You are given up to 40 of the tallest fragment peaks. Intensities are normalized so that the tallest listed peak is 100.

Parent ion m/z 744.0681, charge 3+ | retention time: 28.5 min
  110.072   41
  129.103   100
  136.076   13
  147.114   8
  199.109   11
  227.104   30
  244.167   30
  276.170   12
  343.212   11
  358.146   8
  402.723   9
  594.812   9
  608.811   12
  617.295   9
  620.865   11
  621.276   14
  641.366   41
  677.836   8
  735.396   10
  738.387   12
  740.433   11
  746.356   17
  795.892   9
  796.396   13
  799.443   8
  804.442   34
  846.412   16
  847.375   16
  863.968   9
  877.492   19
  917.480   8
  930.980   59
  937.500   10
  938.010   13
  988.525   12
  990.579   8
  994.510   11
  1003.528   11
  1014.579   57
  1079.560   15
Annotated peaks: y7+ at 804.442, y7++ at 402.723, y9+ at 1014.579, y17++ at 930.980, b11+ at 1079.560, b12++ at 608.811, parent-NH3+++ at 738.387, imm H at 110.072, imm Y at 136.076
Call: AGLKPSFSAGYHPLPQISFGR, 0.60

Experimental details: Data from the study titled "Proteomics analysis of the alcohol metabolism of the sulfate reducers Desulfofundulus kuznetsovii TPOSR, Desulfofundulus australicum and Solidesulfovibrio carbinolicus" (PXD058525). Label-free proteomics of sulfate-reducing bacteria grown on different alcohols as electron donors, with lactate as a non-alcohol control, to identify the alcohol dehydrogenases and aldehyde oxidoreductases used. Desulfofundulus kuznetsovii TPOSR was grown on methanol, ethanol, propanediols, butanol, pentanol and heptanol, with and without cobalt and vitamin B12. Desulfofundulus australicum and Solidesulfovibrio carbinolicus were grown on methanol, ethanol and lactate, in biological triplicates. The peptides result from digestion with trypsin. The fragmentation method was HCD, and the measurements were made on Orbitrap Exploris 480.